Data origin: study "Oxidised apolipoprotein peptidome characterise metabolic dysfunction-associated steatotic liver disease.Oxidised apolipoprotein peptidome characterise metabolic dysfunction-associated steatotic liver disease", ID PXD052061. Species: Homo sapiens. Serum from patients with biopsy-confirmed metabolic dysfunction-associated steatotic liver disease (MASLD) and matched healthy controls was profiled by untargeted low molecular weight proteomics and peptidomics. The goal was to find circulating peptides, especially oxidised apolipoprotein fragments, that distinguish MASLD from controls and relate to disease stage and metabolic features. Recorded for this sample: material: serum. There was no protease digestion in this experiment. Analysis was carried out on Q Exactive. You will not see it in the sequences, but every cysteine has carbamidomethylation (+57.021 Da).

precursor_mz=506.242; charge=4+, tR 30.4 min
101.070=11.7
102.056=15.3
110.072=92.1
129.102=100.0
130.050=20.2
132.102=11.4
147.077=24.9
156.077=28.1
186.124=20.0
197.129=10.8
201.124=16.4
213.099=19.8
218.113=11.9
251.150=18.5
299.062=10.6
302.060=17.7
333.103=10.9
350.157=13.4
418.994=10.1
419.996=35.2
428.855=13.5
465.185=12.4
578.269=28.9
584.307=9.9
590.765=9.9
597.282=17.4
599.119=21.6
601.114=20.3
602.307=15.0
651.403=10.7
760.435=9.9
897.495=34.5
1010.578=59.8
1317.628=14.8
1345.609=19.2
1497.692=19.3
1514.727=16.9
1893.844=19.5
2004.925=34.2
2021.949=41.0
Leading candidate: KLDDDLEHQGGHVLDHGH
Probability: 90%
Mods: none | Formula: C85H128N28O30 | Calculated mass: 2020.9351 Da | Explained intensity: 36% | Bond coverage: 8 of 17 | Protein: Kininogen-1 (KNG1, P01042) | Organism: Homo sapiens | Observed mass: 2020.939 Da | Order taken from the database: L2-E7, H8-H12
Assignments: 156.077 = y1, 213.099 = y2, 350.157 = y3, 465.185 = y4, 578.269 = y5, 597.282 = y11^2, 1893.844 = y17, 1345.609 = b12, 1317.628 = a12, 2021.949 = precursor, 101.070 = imm(Q), 102.056 = imm(E), 110.072 = imm(H)